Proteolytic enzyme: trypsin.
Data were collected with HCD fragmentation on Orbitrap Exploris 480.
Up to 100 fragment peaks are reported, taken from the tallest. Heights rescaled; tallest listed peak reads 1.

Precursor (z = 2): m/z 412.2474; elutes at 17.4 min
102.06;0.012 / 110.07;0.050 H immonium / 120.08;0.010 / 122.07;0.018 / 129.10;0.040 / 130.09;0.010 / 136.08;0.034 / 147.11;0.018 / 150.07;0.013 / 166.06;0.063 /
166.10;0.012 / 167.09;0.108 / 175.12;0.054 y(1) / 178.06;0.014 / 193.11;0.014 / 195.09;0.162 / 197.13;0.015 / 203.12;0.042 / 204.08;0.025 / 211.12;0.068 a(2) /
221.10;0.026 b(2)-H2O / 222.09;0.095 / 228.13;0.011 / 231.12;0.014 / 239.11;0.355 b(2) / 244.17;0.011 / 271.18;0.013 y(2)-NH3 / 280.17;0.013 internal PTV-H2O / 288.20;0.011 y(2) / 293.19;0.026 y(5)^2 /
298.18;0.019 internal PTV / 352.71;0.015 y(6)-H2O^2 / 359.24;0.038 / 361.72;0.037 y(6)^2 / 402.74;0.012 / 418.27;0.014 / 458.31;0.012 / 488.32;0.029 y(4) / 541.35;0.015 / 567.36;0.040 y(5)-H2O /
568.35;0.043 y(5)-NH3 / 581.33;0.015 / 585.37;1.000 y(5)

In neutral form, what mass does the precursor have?
Neutral mass = 2 × (m/z − 1.00728) = 822.480 Da.

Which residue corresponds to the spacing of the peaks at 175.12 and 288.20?
Measured gap 113.08 versus residue mass 113.08: a match to leucine or isoleucine (L/I).

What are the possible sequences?
THPTVLR (high)

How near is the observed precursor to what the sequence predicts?
We calculate m/z 412.2429, so the error is +11.0 ppm.

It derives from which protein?
Endoglucanase (MMP1116, Q6LY75, Methanococcus maripaludis), residues 267 to 273.